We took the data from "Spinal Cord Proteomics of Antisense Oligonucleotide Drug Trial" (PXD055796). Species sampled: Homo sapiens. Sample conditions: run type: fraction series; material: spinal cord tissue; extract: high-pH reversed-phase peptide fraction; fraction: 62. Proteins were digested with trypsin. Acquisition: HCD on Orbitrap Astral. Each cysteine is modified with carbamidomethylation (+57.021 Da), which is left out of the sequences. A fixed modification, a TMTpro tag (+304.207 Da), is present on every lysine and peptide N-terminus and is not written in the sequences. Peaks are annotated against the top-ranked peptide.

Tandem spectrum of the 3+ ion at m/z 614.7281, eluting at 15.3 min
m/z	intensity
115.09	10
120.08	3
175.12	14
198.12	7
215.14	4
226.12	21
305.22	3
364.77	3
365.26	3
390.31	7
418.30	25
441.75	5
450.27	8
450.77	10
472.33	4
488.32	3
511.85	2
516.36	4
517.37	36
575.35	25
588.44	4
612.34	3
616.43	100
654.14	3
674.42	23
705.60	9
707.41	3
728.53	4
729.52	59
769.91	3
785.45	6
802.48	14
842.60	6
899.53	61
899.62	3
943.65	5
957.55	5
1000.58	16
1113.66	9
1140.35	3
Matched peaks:
- y(1) +R, 175.12
- y(4) +SLL, 488.32
- y(5) +S, 575.35
- y(6) +V, 674.42
- y(7) +Q, 802.48
- y(8) +P, 899.53
- y(8)++, 450.27
- y(9) +T, 1000.58
- y(10) +I, 1113.66
- b(1) +L, 418.30
- b(2) +V, 517.37
- b(3) +V, 616.43
- b(4) +L, 729.52
- b(5) +I, 842.60
- b(6) +T, 943.65
- y(7)-NH3, 785.45
- y(8)-NH3++, 441.75
- a(1), 390.31
- a(3), 588.44
- PQ-CO internal, 198.12
- IT internal, 215.14
- PQ internal, 226.12
Sequence: LVVLITPQVSSLLR
ID confidence: confident, 99%
PTMs: only the fixed ones | Chemical formula: C79[13C]7H153N19[15N]2O22 | Precursor mass error: -2.7 ppm | Intensity explained: 86% | Backbone bonds with an ion: 11 of 13 | Protein match: Glycogenin-2 (GYG2, O15488) | Precursor neutral mass: 1841.162 Da | Order taken from the database: S11-L13